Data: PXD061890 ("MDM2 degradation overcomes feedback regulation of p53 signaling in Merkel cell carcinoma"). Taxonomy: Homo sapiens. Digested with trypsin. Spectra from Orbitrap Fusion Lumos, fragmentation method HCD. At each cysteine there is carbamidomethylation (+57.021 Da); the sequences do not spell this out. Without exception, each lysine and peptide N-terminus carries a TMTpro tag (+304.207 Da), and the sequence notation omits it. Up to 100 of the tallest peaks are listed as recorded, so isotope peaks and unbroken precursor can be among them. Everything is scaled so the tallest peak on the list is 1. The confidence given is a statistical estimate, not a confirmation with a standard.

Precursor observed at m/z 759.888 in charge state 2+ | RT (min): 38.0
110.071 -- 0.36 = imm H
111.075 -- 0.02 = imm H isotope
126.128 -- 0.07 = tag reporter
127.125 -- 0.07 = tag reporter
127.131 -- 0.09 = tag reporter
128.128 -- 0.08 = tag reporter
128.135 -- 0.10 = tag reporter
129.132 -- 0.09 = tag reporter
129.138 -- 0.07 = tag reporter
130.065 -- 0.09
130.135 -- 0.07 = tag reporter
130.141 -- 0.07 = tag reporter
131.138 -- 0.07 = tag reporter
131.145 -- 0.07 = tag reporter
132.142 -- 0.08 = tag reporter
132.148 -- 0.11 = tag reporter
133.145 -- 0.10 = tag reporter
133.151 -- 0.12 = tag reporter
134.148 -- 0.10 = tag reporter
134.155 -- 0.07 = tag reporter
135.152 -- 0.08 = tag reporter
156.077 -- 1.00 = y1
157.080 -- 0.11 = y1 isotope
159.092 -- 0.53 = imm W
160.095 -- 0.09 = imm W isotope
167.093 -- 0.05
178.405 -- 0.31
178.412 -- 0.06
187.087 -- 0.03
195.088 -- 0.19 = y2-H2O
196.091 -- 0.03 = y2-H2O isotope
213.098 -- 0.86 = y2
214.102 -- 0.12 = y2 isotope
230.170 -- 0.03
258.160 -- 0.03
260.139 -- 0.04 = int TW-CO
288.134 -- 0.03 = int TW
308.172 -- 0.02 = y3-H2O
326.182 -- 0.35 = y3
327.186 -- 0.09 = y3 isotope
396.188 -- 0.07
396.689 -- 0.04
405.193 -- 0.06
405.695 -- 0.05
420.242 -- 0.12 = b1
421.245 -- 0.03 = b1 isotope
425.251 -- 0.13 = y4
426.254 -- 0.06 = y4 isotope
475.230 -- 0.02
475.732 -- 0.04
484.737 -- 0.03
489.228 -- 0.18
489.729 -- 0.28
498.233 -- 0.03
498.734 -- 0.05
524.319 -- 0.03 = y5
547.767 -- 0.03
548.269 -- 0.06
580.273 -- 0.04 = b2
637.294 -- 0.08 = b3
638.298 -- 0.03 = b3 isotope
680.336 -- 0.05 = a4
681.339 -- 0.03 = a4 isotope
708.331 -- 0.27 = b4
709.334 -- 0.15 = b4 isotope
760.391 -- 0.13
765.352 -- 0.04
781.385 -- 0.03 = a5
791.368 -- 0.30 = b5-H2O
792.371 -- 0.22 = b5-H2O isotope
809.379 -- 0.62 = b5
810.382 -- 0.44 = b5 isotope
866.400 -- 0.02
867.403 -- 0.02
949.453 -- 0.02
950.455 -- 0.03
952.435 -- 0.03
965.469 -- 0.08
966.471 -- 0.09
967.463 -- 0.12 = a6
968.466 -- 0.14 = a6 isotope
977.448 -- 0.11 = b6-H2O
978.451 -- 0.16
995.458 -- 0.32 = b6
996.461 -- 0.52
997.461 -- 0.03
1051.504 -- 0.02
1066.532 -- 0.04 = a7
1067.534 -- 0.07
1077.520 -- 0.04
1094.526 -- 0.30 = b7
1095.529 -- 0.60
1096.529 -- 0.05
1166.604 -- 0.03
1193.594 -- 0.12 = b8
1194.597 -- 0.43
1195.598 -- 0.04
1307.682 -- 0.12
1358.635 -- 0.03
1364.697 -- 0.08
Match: DCGATWVVLGH, probability 99%
PTMs: only the fixed ones; Elemental formula: C61[13C]7H104N16[15N]2O19S; Backbone bonds with an ion: 10 of 10; Species: Homo sapiens; Specificity: one end was not made by the enzyme; Residues the ladder does not order: none